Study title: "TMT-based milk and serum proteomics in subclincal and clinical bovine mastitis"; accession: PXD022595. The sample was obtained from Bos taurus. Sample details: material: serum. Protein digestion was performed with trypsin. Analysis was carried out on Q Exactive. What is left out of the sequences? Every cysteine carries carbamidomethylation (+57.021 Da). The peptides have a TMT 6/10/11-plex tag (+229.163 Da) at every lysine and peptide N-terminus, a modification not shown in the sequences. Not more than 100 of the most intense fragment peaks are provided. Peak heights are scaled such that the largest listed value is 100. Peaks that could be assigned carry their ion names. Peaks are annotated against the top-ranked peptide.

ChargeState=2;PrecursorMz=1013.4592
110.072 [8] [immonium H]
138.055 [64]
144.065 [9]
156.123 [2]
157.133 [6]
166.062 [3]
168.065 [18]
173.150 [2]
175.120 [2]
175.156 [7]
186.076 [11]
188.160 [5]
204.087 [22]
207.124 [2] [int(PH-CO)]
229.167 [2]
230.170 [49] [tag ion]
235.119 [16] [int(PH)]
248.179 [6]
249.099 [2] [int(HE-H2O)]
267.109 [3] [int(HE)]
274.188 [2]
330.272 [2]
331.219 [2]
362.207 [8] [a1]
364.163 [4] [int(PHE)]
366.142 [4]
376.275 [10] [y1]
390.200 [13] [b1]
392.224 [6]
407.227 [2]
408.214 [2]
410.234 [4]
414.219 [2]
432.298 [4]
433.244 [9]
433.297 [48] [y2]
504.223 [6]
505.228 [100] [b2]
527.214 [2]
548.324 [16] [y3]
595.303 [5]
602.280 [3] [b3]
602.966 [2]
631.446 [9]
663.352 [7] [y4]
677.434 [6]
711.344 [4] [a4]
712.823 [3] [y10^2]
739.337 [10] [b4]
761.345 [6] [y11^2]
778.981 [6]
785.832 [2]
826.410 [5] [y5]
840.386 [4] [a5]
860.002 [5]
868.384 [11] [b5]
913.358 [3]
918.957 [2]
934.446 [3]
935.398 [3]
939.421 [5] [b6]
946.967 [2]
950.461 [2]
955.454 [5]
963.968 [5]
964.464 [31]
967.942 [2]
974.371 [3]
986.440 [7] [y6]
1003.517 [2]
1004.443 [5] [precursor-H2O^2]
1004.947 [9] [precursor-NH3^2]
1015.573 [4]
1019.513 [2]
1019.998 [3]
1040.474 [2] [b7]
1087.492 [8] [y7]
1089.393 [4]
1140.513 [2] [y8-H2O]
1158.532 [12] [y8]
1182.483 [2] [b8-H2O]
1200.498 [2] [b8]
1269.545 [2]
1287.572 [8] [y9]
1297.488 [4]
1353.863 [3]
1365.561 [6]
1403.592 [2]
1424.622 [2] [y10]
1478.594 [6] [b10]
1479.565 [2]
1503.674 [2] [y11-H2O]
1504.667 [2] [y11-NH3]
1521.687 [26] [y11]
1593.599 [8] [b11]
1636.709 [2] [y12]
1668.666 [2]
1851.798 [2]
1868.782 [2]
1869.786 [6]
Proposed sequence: CDPHEATCYDDGK
Est. probability: 99%
PTMs: only the fixed ones; Monoisotopic mass: 2024.8974 Da; Explained intensity: 56%; Cleavages seen: 12 of 12; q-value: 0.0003; Measured neutral mass: 2024.904 Da